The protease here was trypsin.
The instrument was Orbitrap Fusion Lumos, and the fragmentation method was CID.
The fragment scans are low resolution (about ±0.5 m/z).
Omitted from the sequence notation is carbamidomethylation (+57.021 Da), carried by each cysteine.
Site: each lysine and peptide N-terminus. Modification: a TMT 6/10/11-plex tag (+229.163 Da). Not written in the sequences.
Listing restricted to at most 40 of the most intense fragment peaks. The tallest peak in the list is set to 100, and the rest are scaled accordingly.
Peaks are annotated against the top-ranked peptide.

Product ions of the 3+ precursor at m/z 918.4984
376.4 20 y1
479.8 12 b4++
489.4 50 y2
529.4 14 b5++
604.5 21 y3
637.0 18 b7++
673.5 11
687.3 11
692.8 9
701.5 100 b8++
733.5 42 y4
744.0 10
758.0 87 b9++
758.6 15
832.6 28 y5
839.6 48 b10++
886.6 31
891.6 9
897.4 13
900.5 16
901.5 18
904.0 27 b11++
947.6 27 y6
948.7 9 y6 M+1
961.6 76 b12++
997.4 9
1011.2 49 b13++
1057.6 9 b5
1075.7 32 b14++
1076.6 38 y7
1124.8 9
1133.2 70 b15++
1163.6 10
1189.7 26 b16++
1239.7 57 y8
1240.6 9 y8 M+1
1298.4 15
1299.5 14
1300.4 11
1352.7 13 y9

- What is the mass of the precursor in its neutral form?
  2752.473 Da, the result of (m/z minus 1.00728) times 3.

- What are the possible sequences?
  KQENVSQEIYEDVEDLK (confidence 0.99)

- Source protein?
  Cilia- and flagella-associated protein 97 (CFAP97, Q9P2B7), residues 283 to 299.

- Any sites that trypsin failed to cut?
  Cleavage was missed after K1, for a total of 1.

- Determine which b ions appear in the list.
  b4, b5, b7, b8, b9, b10, b11, b12, b13, b14, b15 and b16.

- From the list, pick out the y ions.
  y1, y2, y3, y4, y5, y6, y7, y8 and y9.